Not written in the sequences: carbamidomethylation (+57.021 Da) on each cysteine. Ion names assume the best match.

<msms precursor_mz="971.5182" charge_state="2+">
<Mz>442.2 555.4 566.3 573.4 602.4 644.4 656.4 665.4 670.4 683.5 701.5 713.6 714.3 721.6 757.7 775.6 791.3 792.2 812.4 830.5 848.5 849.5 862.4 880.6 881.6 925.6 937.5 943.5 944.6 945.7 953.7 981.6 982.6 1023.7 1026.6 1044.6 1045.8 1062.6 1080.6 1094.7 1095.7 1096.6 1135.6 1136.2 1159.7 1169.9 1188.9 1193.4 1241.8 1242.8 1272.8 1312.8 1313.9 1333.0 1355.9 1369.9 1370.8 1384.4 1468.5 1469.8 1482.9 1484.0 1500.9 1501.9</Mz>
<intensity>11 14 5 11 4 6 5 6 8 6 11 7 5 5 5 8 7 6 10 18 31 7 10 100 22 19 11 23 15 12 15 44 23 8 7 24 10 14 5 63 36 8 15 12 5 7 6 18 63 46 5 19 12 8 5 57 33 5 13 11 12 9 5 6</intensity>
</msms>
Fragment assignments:
b5-H2O or y4 442.2
y5 555.4
b6 573.4
a7 602.4
y6 670.4
b8-H2O 683.5
b8 701.5
b9-H2O 830.5
b9 848.5
b9+i 849.5
y8 880.6
y8+i 881.6
b10-H2O 943.5
b10-H2O+i 944.6
y9 981.6
y9+i 982.6
b11-H2O 1044.6
b11-H2O+i 1045.8
b11 1062.6
y10 1094.7
y10+i 1095.7
b12 1159.7
y11 1241.8
y11+i 1242.8
b13 1272.8
y12 1312.8
y12+i 1313.9
y13 1369.9
y13+i 1370.8
y14 1482.9
y14+i 1484.0
b15 1500.9
Putative peptide: VSSGELGAFITPIDITADK[Label:13C(6)15N(2)] (0.99)
Theoretical neutral mass: 1941.0186 Da; Backbone bonds with an ion: 11 of 18; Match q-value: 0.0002; Observed mass: 1941.022 Da

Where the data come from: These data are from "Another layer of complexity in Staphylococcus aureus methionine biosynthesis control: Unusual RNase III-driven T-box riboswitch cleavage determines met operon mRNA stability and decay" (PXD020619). The sample was taken from Staphylococcus aureus subsp. aureus str. Newman. The sample: strain: Newman; material: cells; medium: chemically defined medium without methionine; treatment: methionine addition after methionine deprivation; dose: 10 mM methionine. Proteins were subjected to digestion with trypsin. Expect fragment mass errors of up to 0.5 m/z.